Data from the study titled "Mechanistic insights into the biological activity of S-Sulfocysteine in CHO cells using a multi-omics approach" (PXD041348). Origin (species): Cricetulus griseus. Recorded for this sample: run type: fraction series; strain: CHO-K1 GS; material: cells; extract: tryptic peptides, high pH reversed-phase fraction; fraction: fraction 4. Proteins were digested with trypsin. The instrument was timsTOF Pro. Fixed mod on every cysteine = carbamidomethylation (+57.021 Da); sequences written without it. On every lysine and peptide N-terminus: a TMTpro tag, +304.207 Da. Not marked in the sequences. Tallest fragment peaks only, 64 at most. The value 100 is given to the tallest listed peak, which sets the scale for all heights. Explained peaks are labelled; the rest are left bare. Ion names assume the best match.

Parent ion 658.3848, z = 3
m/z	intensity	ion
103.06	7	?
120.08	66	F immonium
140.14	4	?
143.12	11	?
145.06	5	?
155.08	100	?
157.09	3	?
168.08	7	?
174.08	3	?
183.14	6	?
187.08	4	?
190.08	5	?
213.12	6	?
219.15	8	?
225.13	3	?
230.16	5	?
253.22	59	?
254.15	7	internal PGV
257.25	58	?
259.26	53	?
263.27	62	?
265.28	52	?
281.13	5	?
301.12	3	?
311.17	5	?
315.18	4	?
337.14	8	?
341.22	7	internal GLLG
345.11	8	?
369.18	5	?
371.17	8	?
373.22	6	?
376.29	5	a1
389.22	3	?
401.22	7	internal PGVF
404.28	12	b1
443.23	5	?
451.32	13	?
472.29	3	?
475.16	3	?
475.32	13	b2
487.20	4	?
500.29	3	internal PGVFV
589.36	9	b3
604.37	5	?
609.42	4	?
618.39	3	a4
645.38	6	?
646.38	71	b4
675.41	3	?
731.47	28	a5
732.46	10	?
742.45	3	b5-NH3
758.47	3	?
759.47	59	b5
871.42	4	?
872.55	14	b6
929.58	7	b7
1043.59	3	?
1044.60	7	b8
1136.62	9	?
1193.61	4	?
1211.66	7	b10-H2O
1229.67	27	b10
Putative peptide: VANGLLGDQGLPGVFVL
Assignment confidence: 99%
Elemental formula: C85[13C]7H150N20[15N]2O25
Monoisotopic mass: 1972.1318 Da
Precursor error: +0.4 ppm
Matched intensity: 37%
Bond coverage: 9 of 16
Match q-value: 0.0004
Species: Cricetulus griseus
Precursor neutral mass: 1972.133 Da
Cleavage: one end was not made by the enzyme
Residues the ladder does not order: Q9-G10, L11-L17